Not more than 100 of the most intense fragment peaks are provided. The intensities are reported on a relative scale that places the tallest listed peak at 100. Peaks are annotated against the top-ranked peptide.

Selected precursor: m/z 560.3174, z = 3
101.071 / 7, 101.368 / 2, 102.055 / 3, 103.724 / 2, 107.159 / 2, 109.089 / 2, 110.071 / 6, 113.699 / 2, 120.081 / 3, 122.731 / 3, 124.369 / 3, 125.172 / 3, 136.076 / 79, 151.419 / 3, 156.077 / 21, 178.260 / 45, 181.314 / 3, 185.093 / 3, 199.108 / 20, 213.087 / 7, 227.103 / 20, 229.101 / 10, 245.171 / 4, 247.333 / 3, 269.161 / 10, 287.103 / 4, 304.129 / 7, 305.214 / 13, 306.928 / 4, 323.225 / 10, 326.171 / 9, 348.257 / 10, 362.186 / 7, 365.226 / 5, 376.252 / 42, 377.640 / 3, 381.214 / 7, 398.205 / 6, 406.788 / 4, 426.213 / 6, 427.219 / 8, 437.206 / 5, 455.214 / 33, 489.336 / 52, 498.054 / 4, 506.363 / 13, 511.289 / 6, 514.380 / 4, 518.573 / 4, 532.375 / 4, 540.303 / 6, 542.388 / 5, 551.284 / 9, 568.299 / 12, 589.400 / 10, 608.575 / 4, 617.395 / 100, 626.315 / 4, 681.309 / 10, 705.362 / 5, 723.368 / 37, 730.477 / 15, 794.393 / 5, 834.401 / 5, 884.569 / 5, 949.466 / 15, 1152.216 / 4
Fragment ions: y1 +H at 156.08 | y2 +I at 269.16 | y3 +E at 398.21 | y4 +L at 511.29 | y5 +D at 626.32 | y6 +P at 723.37 | y6²⁺ at 362.19 | y8 +PE at 949.47 | b1 +(tmtpro)-A at 376.25 | b2 +L at 489.34 | b3 +Q at 617.40 | b4 +L at 730.48 | y6-H2O at 705.36 | y7-H2O at 834.40 | a1 at 348.26 | a3 at 589.40 | internal PD-CO at 185.09 | internal PE-CO at 199.11 | internal PD at 213.09 | internal PE at 227.10 | internal PDL at 326.17 | internal EPDL at 455.21 | internal PDLEI at 568.30 | internal PEPDLE at 681.31 | imm. Q at 101.07 | imm. E at 102.06 | imm. H at 110.07 | cleaved tag at 305.21
Proposed peptide: (tmtpro)-ALQLPEPDLEIH
Assignment confidence: high
Formula: C70[13C]7H124N16[15N]2O23 | Calculated mass: 1677.9262 Da | Protein match: Transmembrane protein 126A (Tmem126a, Q9D8Y1) | Protein's organism: Mus musculus | Observed mass: 1677.930 Da | Residues whose order the peaks leave open: P5-E6

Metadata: Sampled organism(s): Mus musculus. The sample: material: heart. Protease for the digest: trypsin. Fragmentation: HCD; instrument: Orbitrap Fusion Lumos.